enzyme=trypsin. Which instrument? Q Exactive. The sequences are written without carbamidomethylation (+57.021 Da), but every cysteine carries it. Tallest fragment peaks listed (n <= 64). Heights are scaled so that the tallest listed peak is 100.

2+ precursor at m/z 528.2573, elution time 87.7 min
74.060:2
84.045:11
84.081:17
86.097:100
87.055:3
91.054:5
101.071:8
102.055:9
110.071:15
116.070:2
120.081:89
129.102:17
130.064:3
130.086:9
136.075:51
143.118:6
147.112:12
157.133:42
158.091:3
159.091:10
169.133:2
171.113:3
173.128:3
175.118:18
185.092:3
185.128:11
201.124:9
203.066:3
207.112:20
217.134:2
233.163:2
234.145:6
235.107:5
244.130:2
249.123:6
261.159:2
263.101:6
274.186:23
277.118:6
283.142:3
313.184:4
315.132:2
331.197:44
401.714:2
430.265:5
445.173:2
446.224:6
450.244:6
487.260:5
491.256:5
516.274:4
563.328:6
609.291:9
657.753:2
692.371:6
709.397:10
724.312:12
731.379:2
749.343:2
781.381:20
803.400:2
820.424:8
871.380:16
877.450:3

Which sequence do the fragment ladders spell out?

Precursor: m/z 528.2573; charge: 2+; neutral mass: 1054.500 Da.

y ladder from the C-terminus, baseline water + proton = 19.018:
y1 147.112: +128.094 = K
y2 234.145: +87.033 = S
y3 331.197: +97.052 = P
y4 446.224: +115.027 = D
y5 609.291: +163.067 = Y
y6 724.312: +115.021 = D
y7 871.380: +147.068 = F
MH+ minus the last y ion: 184.13 = a gap that could be A + L/I

So far the sequence reads (184.13 Da)FDYDPSK, with masses in place of the unread parts.

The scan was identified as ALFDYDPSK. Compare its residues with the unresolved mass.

Gap 184.13 -> AL (184.121)
Peptide mass: 1054.497 Da (calculated).

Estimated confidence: 0.99
Interpreted peaks: 84.081 imm K-NH3; 86.097 imm L/I; 120.081 imm F; 129.102 y1-H2O; 130.086 y1-NH3; 136.075 imm Y; 147.112 y1; 157.133 a2; 185.092 internal PS; 185.128 b2; 233.163 internal LF-CO; 234.145 y2; 235.107 internal FD-CO; 261.159 internal LF; 263.101 internal FD; 313.184 y3-H2O; 331.197 y3; 446.224 y4; 609.291 y5; 724.312 y6; 871.380 y7